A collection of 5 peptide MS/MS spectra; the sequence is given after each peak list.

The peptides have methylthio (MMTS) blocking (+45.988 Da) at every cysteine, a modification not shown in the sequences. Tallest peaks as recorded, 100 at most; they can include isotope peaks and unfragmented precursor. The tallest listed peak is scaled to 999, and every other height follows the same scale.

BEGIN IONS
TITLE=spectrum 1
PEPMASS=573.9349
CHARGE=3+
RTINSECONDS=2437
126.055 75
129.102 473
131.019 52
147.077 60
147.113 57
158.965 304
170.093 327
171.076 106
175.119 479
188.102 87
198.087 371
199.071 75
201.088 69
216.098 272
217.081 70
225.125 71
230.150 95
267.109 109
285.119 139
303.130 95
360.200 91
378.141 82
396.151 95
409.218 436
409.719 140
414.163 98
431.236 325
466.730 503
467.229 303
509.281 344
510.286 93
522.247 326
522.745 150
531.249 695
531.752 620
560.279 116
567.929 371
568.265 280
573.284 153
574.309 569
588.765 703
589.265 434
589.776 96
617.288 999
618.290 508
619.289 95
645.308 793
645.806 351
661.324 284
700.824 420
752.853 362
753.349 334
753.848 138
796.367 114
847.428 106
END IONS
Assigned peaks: 175.12 -> y1; 360.20 -> y3; 431.24 -> y4; 560.28 -> y5; 661.32 -> y6; 409.22 -> y7++; 466.73 -> y8++; 531.25 -> y9++; 588.77 -> y10++; 645.31 -> y11++; 752.85 -> y13++; 796.37 -> y14++; 216.10 -> b2; 303.13 -> b3; 522.25 -> y9-H2O++; 700.82 -> y12-NH3++; 198.09 -> b2-H2O; 199.07 -> b2-NH3; 285.12 -> b3-H2O; 414.16 -> b4-NH3; 188.10 -> a2; 567.93 -> precursor-H2O+++; 201.09 -> int(EA); 409.72 -> y7++ isotope; 467.23 -> y8++ isotope; 522.75 -> y9-H2O++ isotope; 531.75 -> y9++ isotope; 568.27 -> precursor-H2O+++ isotope; 589.27 -> y10++ isotope; 645.81 -> y11++ isotope; 753.35 -> y13++ isotope; 753.85 -> y13++ 2nd isotope
Peptide matches:
#1 QSSQLDEDRTEAANR | 0.99
Intensity explained: 67% | Species: Homo sapiens | Residues whose order the peaks leave open: A13-N14

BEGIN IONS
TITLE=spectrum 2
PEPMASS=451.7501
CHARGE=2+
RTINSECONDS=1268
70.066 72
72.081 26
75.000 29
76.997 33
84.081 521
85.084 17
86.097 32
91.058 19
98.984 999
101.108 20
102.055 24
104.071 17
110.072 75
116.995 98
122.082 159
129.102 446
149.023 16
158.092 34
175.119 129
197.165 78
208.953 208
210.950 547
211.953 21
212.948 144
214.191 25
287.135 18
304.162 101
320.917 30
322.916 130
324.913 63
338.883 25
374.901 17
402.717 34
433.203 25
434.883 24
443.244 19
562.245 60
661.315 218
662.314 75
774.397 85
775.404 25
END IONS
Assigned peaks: 175.12 -> y1; 304.16 -> y2; 433.20 -> y3; 562.25 -> y4; 661.32 -> y5; 774.40 -> y6; 158.09 -> y1-NH3; 287.14 -> y2-NH3; 101.11 -> a1; 214.19 -> a2; 72.08 -> imm. V; 84.08 -> imm. K-NH3; 86.10 -> imm. L/I; 102.06 -> imm. E; 85.08 -> imm. K-NH3 isotope; 662.31 -> y5 isotope; 775.40 -> y6 isotope
Peptide matches:
#1 KIVEEER | 0.99
Intensity explained: 30% | Residues whose order the peaks leave open: none

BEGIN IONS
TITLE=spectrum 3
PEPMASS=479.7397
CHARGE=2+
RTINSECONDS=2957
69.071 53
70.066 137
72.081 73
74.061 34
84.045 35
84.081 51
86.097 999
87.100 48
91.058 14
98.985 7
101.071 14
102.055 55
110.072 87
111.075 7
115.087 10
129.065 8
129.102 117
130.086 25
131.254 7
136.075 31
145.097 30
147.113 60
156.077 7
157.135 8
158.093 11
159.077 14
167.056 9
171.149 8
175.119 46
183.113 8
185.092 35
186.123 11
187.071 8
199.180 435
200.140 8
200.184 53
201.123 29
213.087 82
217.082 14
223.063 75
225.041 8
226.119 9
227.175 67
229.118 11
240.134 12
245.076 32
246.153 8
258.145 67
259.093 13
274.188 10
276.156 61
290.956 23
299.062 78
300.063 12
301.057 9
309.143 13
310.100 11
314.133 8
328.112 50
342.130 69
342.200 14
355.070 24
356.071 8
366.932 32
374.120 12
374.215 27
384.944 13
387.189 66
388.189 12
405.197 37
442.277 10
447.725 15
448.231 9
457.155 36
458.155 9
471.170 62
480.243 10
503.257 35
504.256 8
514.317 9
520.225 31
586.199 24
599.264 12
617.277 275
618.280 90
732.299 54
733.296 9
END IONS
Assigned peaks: 147.11 -> y1; 276.16 -> y2; 405.20 -> y3; 520.23 -> y4; 617.28 -> y5; 309.14 -> y5++; 732.30 -> y6; 227.18 -> b2; 342.20 -> b3; 129.10 -> y1-H2O; 130.09 -> y1-NH3; 258.15 -> y2-H2O; 387.19 -> y3-H2O; 599.26 -> y5-H2O; 199.18 -> a2; 185.09 -> int(DP-CO); 201.12 -> int(ID-CO); 213.09 -> int(DP); 217.08 -> int(DE-CO); 229.12 -> int(ID); 245.08 -> int(DE); 259.09 -> int(EE); 328.11 -> int(DPD); 342.13 -> int(PDE); 374.12 -> int(DEE); 457.16 -> int(DPDE); 471.17 -> int(PDEE); 70.07 -> imm. P; 84.05 -> imm. E-H2O; 84.08 -> imm. K-NH3; 86.10 -> imm. L/I; 102.06 -> imm. E; 87.10 -> imm. L/I isotope; 200.18 -> a2 isotope; 388.19 -> y3-H2O isotope; 458.16 -> int(DPDE) isotope; 618.28 -> y5 isotope; 733.30 -> y6 isotope
Peptide matches:
#1 IIDPDEEK | 0.99
Intensity explained: 77% | Species: Homo sapiens | Residues whose order the peaks leave open: none

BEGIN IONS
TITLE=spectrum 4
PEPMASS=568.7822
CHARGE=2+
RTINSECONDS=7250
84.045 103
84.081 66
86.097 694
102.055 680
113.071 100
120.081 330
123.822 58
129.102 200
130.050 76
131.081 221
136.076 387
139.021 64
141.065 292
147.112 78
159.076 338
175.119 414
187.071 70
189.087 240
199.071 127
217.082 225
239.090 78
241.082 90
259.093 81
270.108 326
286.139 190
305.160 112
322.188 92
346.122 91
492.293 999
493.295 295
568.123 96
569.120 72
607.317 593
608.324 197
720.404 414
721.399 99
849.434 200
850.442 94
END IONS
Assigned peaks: 175.12 -> y1; 322.19 -> y2; 492.29 -> y4; 607.32 -> y5; 720.40 -> y6; 159.08 -> b2; 305.16 -> y2-NH3; 141.07 -> b2-H2O; 270.11 -> b3-H2O; 131.08 -> a2; 189.09 -> int(SE-CO); 199.07 -> int(SE-H2O); 217.08 -> int(SE); 241.08 -> int(EE-H2O); 259.09 -> int(EE); 286.14 -> int(LDG); 346.12 -> int(SEE); 84.05 -> imm. E-H2O; 86.10 -> imm. L/I; 102.06 -> imm. E; 120.08 -> imm. F; 493.30 -> y4 isotope; 608.32 -> y5 isotope
Peptide matches:
#1 ASEELDGLFR | 0.99
Intensity explained: 80% | Species: Homo sapiens | Residues whose order the peaks leave open: A1-S2, G7-L8

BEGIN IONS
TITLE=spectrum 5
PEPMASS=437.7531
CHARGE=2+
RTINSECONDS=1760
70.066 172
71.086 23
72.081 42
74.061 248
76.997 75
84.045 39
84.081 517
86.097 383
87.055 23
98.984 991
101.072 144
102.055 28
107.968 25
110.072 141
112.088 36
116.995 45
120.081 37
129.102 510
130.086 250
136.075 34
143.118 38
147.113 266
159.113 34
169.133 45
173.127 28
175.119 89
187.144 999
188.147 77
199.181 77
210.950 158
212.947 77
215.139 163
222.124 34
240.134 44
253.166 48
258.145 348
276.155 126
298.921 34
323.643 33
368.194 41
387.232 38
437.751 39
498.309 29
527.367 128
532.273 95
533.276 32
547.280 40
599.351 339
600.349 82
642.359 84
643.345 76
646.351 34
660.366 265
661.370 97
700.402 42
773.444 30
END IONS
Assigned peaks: 147.11 -> y1; 276.16 -> y2; 547.28 -> y4; 660.37 -> y5; 773.44 -> y6; 387.23 -> y6++; 215.14 -> b2; 599.35 -> b5; 129.10 -> y1-H2O; 130.09 -> y1-NH3; 258.15 -> y2-H2O; 642.36 -> y5-H2O; 643.35 -> y5-NH3; 74.06 -> a1; 187.14 -> a2; 437.75 -> precursor++; 84.05 -> imm. E-H2O; 84.08 -> imm. K-NH3; 86.10 -> imm. L/I; 102.06 -> imm. E; 112.09 -> imm. R-NH3; 188.15 -> a2 isotope; 600.35 -> b5 isotope; 661.37 -> y5 isotope
Peptide matches:
#1 TLLRDEK | 0.98
Intensity explained: 64% | Species: Homo sapiens | Residues whose order the peaks leave open: R4-D5

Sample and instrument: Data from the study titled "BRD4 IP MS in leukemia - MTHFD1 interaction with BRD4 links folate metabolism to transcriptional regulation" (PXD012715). Species of origin: Homo sapiens. Conditions of this sample: material: nuclear extract of leukemia cells; treatment: anti-BRD4 pull-down; extract: BRD4 immunopurification, on-bead digest. Digestion protease: trypsin. Mass spectrometer Q Exactive, fragmentation HCD.